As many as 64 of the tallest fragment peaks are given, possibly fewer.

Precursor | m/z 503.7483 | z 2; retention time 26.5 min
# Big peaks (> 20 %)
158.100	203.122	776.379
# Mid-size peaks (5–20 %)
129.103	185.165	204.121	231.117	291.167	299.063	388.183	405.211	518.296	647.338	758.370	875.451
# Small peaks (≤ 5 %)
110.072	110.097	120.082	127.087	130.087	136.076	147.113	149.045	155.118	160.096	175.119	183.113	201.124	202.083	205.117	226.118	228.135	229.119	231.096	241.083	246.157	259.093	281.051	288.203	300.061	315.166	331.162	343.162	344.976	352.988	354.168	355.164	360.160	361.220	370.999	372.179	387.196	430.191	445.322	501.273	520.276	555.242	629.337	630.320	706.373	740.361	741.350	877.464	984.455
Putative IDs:
- MVEELNSGK (confidence 99%)
Modifications: none | Formula: C41H71N11O16S | Mass error: +1.9 ppm | Intensity explained: 68% | Bonds covered: 7 of 8 | Residues the ladder does not order: S7-G8
Annotated peaks: 147.113: y1; 291.167: y3; 405.211: y4; 518.296: y5; 647.338: y6; 776.379: y7; 875.451: y8; 231.117: b2; 360.160: b3; 129.103: y1-H2O; 130.087: y1-NH3; 387.196: y4-H2O; 388.183: y4-NH3; 501.273: y5-NH3; 315.166: y6-H2O++; 758.370: y7-H2O; 203.122: a2; 201.124: internal-VE-CO; 202.083: internal-NS; 228.135: internal-LN; 229.119: internal-VE; 231.096: internal-EE-CO; 241.083: internal-EE-H2O; 259.093: internal-EE; 354.168: internal-EEL-H2O; 372.179: internal-EEL

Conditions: Taxonomy: Homo sapiens. MS2 fragmentation method: HCD.